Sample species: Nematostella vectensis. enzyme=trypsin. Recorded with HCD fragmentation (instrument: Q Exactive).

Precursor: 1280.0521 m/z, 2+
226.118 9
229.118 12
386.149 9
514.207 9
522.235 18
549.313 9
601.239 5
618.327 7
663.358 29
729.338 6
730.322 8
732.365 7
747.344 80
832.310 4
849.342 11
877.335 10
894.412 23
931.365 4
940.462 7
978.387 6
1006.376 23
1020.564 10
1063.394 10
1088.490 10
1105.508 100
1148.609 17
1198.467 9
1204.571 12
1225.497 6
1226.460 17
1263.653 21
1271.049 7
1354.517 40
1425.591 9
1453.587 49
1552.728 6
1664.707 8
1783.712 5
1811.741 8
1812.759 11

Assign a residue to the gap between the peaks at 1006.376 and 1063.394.
It works out to 57.018, which fits glycine (G) (residue mass 57.021).

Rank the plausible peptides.
1. VEMYGC[+57.0215]HEGYQVPDFPQC[+57.0215]QSK (prob. 90%)

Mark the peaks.
| m/z | ion |
|---|---|
| 522.235 | y4 |
| 747.344 | y6 |
| 894.412 | y7 |
| 229.118 | b2 |
| 877.335 | b7 |
| 1006.376 | b8 |
| 1063.394 | b9 |
| 1226.460 | b10 |
| 1354.517 | b11 |
| 1453.587 | b12 |
| 729.338 | y6-H2O |
| 730.322 | y6-NH3 |
| 1088.490 | y9-H2O |
| 1198.467 | b20-NH3 2+ |
| 849.342 | a7 |
| 978.387 | a8 |
| 1425.591 | a12 |
| 226.118 | internal PQ |
| 386.149 | internal PQC[+57.0215] |
| 514.207 | internal PQC[+57.0215]Q |
| 601.239 | internal PQC[+57.0215]QS |

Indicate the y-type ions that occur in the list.
y4, y6 and y7.